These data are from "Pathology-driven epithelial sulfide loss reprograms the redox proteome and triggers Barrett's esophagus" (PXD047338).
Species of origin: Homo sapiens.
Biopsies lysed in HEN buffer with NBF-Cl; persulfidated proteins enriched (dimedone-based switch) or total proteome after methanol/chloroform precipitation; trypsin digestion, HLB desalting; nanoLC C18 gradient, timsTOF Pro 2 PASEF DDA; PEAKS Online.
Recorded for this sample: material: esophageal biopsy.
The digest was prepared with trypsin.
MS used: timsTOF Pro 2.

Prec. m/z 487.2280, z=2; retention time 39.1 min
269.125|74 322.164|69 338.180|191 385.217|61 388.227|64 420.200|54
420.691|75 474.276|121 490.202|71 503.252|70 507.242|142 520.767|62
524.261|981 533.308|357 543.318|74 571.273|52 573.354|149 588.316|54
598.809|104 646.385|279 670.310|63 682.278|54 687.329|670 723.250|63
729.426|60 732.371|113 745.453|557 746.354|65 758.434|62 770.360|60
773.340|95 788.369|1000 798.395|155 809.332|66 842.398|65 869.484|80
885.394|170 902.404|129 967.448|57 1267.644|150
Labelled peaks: {"y_2": 338.180, "y_3": 524.261, "y_4": 687.329, "y_5": 788.369, "y_6": 902.404, "y_3-NH3": 507.242, "y_4-NH3": 670.310, "y_5-H2O": 770.360, "y_6-NH3": 885.394, "b_3-H2O": 269.125}
Best match: ANTYWYR
ID confidence: very strong
Formula: C46H60N12O12
Monoisotopic mass: 972.4454 Da
Precursor mass error: -4.0 ppm
Bond coverage: 5 of 6
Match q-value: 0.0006
Protein match: Alpha-2-macroglobulin-like protein 1 (A2ML1, A8K2U0)
Protein positions: 262-268
Neutral mass: 972.441 Da
Residues the ladder does not order: Y6-R7